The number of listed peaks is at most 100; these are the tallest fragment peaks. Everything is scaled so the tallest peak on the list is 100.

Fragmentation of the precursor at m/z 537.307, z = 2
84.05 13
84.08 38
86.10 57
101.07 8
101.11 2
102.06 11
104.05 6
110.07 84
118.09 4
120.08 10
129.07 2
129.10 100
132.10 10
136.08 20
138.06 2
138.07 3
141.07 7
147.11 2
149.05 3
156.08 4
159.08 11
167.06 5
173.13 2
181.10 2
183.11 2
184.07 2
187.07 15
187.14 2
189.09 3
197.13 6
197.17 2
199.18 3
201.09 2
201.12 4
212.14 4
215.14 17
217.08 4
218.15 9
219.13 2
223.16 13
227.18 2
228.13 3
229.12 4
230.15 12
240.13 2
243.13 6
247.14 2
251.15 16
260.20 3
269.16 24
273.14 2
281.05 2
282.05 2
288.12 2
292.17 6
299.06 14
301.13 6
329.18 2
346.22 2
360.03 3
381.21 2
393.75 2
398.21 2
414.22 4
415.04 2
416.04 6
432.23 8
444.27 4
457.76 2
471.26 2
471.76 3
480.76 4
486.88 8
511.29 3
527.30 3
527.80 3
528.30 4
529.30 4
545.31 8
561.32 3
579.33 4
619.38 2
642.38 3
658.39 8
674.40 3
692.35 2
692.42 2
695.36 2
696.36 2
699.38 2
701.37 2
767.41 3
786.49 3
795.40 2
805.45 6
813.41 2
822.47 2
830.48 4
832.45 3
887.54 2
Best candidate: GETKIIYHL
Assignment confidence: very strong, 99%
Share of listed intensity explained: 50%
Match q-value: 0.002
Protein match: Segment polarity protein dishevelled homolog DVL-3 (DVL3, Q92997)
Location: 2-10
Observed mass: 1072.599 Da
Matched peaks:
84.05 → E-H2O immonium
84.08 → K-NH3 immonium
86.10 → L/I immonium
101.11 → K immonium
102.06 → E immonium
110.07 → H immonium
132.10 → y1
136.08 → Y immonium
159.08 → a2
187.07 → b2
251.15 → y2-H2O
269.16 → y2
288.12 → b3
393.75 → y6++
398.21 → b4-H2O
414.22 → y3-H2O
432.23 → y3
444.27 → y7++
471.76 → b8++
511.29 → b5-H2O
527.30 → y4-H2O
528.30 → prec-H2O++
529.30 → b5
545.31 → y4
642.38 → b6
658.39 → y5
786.49 → y6
805.45 → b7
887.54 → y7

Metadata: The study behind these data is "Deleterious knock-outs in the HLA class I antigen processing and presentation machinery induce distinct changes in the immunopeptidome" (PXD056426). Sample source (organism): Homo sapiens. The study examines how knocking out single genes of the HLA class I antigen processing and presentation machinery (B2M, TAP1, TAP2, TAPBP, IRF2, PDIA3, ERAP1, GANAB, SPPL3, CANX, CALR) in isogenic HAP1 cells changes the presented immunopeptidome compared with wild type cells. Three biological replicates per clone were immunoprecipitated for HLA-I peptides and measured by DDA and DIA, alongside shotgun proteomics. Sample details: strain: HAP1; material: cultured cells; extract: HLA class I immunopeptides (W6/32 immunoprecipitation). The peptides were not produced by a protease digestion step. Setup: Q Exactive HF, HCD.